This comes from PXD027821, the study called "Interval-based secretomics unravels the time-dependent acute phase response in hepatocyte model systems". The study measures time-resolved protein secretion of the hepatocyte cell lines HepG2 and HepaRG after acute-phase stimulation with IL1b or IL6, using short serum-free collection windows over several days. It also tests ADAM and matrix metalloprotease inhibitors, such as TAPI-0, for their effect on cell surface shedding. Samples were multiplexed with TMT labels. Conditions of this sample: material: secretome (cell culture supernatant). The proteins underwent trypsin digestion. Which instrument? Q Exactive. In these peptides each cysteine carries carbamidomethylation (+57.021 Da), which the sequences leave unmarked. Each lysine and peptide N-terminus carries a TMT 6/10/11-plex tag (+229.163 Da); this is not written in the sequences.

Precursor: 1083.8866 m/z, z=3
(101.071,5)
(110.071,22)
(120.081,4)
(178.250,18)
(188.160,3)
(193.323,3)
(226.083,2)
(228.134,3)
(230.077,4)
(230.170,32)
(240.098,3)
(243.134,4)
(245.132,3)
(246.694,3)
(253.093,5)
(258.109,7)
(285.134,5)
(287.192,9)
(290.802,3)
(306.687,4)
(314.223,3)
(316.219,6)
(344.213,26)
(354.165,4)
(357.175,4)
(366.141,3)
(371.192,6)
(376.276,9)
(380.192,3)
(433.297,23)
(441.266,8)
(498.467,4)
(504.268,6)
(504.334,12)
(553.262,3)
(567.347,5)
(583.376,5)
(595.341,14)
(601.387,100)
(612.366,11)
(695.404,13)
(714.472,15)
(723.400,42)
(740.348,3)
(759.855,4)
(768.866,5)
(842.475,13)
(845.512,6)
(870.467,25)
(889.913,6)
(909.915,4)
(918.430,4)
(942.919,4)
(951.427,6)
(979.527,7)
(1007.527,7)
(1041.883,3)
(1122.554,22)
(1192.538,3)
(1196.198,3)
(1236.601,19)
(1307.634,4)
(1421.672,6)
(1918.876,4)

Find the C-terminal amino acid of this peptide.
K = lysine.

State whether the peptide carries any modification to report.
The answer is no.

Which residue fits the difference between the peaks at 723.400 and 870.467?
Delta = 147.067; match: phenylalanine (F) (residue mass 147.068).

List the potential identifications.
GGPPGQFHDNANGGQNGTVQEIMIPAGK
Match confidence: 99%
Could also be: -

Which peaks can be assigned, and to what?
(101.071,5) imm Q
(110.071,22) imm H
(120.081,4) imm F
(178.250,18) unknown
(188.160,3) unknown
(193.323,3) unknown
(226.083,2) unknown
(228.134,3) internal VQ
(230.077,4) internal DN
(230.170,32) tag ion
(240.098,3) internal QE-H2O
(243.134,4) internal EI
(245.132,3) internal IM
(246.694,3) unknown
(253.093,5) internal HD
(258.109,7) internal QE
(285.134,5) internal FH
(287.192,9) b(1)
(290.802,3) unknown
(306.687,4) unknown
(314.223,3) unknown
(316.219,6) a(2)
(344.213,26) b(2)
(354.165,4) unknown
(357.175,4) internal VQE
(366.141,3) unknown
(371.192,6) internal QEI
(376.276,9) y(1)
(380.192,3) internal PPGQ
(433.297,23) y(2)
(441.266,8) b(3)
(498.467,4) unknown
(504.268,6) b(8)++
(504.334,12) y(3)
(553.262,3) b(9)-NH3++
(567.347,5) a(5)
(583.376,5) y(4)-H2O
(595.341,14) b(5)
(601.387,100) y(4)
(612.366,11) unknown
(695.404,13) a(6)
(714.472,15) y(5)
(723.400,42) b(6)
(740.348,3) unknown
(759.855,4) b(14)-NH3++
(768.866,5) unknown
(842.475,13) a(7)
(845.512,6) y(6)
(870.467,25) b(7)
(889.913,6) unknown
(909.915,4) unknown
(918.430,4) unknown
(942.919,4) unknown
(951.427,6) unknown
(979.527,7) a(8)
(1007.527,7) b(8)
(1041.883,3) unknown
(1122.554,22) b(9)
(1192.538,3) unknown
(1196.198,3) unknown
(1236.601,19) b(10)
(1307.634,4) b(11)
(1421.672,6) b(12)
(1918.876,4) b(18)-NH3

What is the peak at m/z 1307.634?
The peak at m/z 1307.634 is b(11): the first 11 residues (GGPPGQFHDNA), charge 1+.